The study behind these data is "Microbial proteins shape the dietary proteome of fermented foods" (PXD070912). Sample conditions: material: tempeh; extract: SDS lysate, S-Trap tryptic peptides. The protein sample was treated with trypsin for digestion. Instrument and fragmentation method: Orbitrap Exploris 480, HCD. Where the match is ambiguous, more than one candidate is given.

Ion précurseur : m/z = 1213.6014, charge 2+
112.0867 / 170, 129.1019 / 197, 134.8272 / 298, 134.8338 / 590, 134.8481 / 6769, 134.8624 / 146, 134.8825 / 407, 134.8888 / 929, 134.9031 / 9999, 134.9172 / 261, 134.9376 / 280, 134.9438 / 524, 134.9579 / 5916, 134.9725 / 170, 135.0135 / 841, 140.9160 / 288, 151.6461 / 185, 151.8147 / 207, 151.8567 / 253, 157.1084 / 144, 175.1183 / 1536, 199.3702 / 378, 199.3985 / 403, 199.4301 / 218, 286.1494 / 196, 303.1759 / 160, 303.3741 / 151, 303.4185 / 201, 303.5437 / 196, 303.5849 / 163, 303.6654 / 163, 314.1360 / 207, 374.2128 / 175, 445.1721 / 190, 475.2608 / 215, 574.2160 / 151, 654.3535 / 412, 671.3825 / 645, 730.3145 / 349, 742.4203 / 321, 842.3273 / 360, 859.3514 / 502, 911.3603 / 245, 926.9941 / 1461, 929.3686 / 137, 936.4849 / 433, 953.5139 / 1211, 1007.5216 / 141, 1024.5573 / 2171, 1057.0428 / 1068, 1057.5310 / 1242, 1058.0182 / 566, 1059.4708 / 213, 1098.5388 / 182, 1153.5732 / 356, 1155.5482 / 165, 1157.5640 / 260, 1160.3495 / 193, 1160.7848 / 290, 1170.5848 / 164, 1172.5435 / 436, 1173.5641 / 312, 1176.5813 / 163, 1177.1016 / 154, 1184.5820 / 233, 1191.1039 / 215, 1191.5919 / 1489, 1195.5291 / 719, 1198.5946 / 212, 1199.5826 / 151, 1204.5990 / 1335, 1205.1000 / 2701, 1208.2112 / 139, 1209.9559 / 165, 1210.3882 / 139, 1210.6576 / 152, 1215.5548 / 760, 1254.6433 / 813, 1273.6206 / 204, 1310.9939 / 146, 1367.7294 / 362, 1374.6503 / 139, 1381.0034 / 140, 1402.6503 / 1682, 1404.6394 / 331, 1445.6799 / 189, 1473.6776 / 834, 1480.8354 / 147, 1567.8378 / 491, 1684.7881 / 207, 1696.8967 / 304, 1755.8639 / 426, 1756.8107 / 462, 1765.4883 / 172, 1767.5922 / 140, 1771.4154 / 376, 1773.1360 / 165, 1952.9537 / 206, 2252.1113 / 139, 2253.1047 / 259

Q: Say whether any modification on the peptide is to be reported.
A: Yes, the peptide carries acetylation on the N-terminus.

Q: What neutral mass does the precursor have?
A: First m/z − 1.00728, then × 2: 2425.188 Da.

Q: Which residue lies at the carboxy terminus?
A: Arginine, written R.

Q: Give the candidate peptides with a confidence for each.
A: [Acetyl]-AAEMERESLITEAPNAPVTAQR 0.99

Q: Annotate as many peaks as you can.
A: imm(R-17) 112.0867 | y1-18 157.1084 | y1 175.1183 | y2-17 286.1494 | y2 303.1759 | b3 314.1360 | y3 374.2128 | b4 445.1721 | y4 475.2608 | b5 574.2160 | y6-17 654.3535 | y6 671.3825 | b6 730.3145 | y7 742.4203 | b7-17 842.3273 | b7 859.3514 | y17^2+ 926.9941 | b8-17 929.3686 | y9-17 936.4849 | y9 953.5139 | y10-17 1007.5216 | y10 1024.5573 | y19^2+ 1057.0428 | b9 1059.4708 | y11 1153.5732 | b10-17 1155.5482 | b10 1172.5435 | p-18^2+ 1204.5990 | p-17^2+ 1205.1000 | y12 1254.6433 | b11 1273.6206 | y13 1367.7294 | a12 1374.6503 | b12 1402.6503 | b13 1473.6776 | y14 1480.8354 | y15 1567.8378 | b15 1684.7881 | y16 1696.8967 | b21 2252.1113 | b21 13C 2253.1047

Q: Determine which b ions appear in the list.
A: b3, b4, b5, b6, b7, b9, b10, b11, b12, b13, b15 and b21.

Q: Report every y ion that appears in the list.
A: y1, y2, y3, y4, y6, y7, y9, y10, y11, y12, y13, y14, y15, y16, y17 and y19.

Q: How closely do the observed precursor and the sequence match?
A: The calculated m/z is 1213.6026, so the error is -1.0 ppm.

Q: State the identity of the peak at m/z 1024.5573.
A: The annotation at m/z 1024.5573 is y10, which stands for the last 10 residues (APNAPVTAQR), charge 1+.